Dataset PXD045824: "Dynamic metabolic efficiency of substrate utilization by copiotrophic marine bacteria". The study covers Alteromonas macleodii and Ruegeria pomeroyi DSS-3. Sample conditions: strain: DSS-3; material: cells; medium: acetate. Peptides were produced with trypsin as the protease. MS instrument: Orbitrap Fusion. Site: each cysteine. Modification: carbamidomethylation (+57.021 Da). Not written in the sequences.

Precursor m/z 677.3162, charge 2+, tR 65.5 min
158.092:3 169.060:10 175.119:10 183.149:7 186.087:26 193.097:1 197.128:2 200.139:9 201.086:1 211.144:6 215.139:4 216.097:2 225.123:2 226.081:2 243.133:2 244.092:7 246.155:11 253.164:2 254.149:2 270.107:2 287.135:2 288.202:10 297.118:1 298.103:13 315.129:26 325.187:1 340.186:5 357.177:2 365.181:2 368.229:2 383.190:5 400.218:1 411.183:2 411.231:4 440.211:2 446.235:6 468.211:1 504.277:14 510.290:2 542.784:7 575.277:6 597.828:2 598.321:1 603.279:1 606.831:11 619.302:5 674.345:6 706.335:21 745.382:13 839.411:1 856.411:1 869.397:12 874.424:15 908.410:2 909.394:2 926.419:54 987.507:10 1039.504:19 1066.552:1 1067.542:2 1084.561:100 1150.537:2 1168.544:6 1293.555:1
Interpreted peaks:
y1 +R 175.119
y2 +I 288.202
y4 +SE 504.277
y5 +D 619.302
y6 +S 706.335
y7 +Y 869.397
y8 +G 926.419
y9 +L 1039.504
y10 +E 1168.544
b2 +AN 186.087
b3 +E 315.129
y3-NH3 400.218
y8-H2O 908.410
y8-NH3 909.394
y10-H2O 1150.537
b2-NH3 169.060
b3-H2O 297.118
b3-NH3 298.103
b4-NH3 411.183
b5-NH3 468.211
a2 158.092
a3 287.135
internal EL-CO 215.139
internal NE-CO 216.097
internal EL-H2O 225.123
internal NE-H2O 226.081
internal EL 243.133
internal NE 244.092
internal NEL 357.177
Matches:
* ANELGYSDSEIR (99%)
Molecular formula: C56H88N16O23 | Monoisotopic mass: 1352.6208 Da | Precursor mass error: -2.2 ppm | Explained intensity: 51% | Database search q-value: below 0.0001 | Stretches of unproven order: A1-N2, S9-E10
Further peaks fit a co-eluting peptide: AAKPLEAVEAEAR, 2+, precursor 677.87. Ions: y2 246.155, b4 368.229, y4 446.235, y5 575.277, y6 674.345, y7 745.382, y8 874.424, y9 987.507, y10 1084.561